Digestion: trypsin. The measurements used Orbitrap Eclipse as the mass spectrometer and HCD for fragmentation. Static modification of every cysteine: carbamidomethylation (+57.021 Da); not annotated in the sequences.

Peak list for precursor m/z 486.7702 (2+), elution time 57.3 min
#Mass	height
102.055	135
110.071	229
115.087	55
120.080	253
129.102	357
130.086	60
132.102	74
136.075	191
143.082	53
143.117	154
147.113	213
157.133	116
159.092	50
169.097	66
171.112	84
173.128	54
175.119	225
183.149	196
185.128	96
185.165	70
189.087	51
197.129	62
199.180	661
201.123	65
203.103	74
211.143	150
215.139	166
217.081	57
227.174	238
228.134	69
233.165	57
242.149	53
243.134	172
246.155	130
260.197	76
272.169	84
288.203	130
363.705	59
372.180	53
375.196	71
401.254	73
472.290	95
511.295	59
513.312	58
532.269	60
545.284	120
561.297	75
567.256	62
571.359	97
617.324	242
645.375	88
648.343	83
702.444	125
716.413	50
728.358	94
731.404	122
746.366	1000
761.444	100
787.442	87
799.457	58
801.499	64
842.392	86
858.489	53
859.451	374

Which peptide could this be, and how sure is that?
ILEEIEAR
Match probability: 99%

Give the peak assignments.
175.119 is y1 +R, 246.155 is y2 +A, 375.196 is y3 +E, 617.324 is y5 +EI, 746.366 is y6 +E, 859.451 is y7 +L, 227.174 is b2 +IL, 728.358 is y6-H2O, 199.180 is a2, 102.055 is imm(E)

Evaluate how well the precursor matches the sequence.
The expected m/z is 486.7717, making the error -3.0 ppm.

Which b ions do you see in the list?
b2.